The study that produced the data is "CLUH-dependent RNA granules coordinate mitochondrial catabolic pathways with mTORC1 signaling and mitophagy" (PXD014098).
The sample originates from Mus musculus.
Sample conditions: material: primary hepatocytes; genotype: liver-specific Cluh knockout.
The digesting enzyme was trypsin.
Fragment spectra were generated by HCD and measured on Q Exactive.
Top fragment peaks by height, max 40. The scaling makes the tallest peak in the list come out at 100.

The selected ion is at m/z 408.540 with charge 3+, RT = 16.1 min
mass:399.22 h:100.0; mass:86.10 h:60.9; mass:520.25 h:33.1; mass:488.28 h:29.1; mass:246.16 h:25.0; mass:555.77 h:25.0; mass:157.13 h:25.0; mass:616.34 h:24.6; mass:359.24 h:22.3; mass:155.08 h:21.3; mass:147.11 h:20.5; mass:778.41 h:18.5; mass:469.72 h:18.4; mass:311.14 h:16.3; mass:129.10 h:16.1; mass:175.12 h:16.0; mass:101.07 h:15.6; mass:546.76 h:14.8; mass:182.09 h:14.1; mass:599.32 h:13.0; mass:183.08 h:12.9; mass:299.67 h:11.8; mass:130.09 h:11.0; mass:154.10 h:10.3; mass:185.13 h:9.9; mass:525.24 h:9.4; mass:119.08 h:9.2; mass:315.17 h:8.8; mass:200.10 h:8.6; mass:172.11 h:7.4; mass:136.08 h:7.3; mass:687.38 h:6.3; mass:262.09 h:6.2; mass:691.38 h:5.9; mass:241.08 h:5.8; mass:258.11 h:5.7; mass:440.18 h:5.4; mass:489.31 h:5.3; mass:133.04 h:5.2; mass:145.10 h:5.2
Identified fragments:
- immonium L/I, 86.10
- y1-H2O, 129.10
- y1-NH3, 130.09
- immonium C(cam), 133.04
- y1, 147.11
- a2, 157.13
- b2, 185.13
- y8(2+), 469.72
- y9(2+), 520.25
- y10-H2O(2+), 546.76
- y10(2+), 555.77
- y6, 691.38
- y7, 778.41
Top candidate: LATC(cam)SSDRSVK, probability 99%
PTMs: carbamidomethylation on C4; Theoretical neutral mass: 1222.5976 Da; Matched intensity: 38%; Cleavages seen: 6 of 10; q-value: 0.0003; Source protein: Protein SEC13 homolog (Sec13, Q9D1M0); Protein positions: 28-38; Species: Mus musculus; Neutral mass: 1222.598 Da